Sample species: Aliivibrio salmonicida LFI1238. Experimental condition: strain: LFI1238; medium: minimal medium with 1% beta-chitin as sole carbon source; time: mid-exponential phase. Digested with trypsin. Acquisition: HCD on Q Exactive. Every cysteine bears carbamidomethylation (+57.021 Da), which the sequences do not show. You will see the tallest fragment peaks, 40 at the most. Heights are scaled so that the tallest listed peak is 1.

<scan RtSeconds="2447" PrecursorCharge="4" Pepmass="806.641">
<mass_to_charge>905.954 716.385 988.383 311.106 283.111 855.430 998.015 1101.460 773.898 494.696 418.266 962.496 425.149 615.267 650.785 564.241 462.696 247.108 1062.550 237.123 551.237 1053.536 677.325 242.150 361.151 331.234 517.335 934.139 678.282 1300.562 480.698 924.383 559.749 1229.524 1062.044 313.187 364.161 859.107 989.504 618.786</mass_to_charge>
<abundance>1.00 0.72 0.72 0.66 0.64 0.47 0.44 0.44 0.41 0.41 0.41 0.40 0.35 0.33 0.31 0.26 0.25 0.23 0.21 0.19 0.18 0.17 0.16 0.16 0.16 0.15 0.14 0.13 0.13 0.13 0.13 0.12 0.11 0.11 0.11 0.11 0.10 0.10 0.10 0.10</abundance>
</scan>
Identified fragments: 905.954 -> y16++ | 716.385 -> y13++ | 988.383 -> b8 | 311.106 -> b2 | 283.111 -> a2 | 855.430 -> y15++ | 998.015 -> y18++ | 1101.460 -> b9 | 773.898 -> y14++ | 494.696 -> b8++ | 418.266 -> y4 | 962.496 -> y17++ | 425.149 -> b3 | 615.267 -> b10++ | 650.785 -> b11++ | 564.241 -> PEHAE internal | 247.108 -> b2-CH4SO | 1062.550 -> y19++ iso1 | 551.237 -> b9++ | 1053.536 -> y19-NH3++ | 677.325 -> PEHAEI internal | 242.150 -> IQ internal | 361.151 -> b3-CH4SO | 331.234 -> y3 | 517.335 -> y5 | 1300.562 -> b11 | 924.383 -> b8-CH4SO | 1229.524 -> b10 | 1062.044 -> y19++ | 313.187 -> IQA internal | 364.161 -> PEH internal | 989.504 -> y18-NH3++
Possible identities:
#1 M[Oxidation]YNPEHAEIQALTYDGVQDRDLMVSIAK - 90%
Chemical formula: C139H219N37O47S2
Calculated monoisotopic mass: 3222.5325 Da
Cleavages seen: 13 of 27
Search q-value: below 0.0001
Source protein: Lysine--tRNA ligase (lysS, B6EMX2)
Protein positions: 325-352
Taxon: Aliivibrio salmonicida